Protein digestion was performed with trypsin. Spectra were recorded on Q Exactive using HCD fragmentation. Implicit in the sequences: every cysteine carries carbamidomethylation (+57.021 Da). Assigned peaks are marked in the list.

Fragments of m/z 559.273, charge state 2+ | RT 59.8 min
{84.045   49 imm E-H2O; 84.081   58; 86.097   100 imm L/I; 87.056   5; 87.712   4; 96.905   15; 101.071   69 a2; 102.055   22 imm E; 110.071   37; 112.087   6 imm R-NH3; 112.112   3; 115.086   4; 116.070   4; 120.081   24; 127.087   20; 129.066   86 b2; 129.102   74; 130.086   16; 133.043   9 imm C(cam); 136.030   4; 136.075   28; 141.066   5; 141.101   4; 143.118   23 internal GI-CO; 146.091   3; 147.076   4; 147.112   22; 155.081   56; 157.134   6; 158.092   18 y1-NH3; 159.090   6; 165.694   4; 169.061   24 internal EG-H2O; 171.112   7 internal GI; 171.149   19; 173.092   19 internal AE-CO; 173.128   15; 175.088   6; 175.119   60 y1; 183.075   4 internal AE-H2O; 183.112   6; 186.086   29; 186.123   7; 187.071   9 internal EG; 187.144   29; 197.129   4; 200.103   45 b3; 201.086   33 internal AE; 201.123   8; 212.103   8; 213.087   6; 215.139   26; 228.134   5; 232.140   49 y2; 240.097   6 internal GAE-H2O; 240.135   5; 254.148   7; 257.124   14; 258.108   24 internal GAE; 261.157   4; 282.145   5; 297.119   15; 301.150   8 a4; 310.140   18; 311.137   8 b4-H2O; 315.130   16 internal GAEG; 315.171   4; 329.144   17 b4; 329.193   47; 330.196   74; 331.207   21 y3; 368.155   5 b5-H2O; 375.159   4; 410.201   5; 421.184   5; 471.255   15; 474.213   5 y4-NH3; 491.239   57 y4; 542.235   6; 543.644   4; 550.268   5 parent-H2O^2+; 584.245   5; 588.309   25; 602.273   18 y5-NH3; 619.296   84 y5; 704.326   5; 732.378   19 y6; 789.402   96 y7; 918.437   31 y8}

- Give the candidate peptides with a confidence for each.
  AGAEGIQCVGR
Probability: 99%

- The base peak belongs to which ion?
  Peak m/z 86.097 -> imm L/I: the immonium ion of leucine or isoleucine.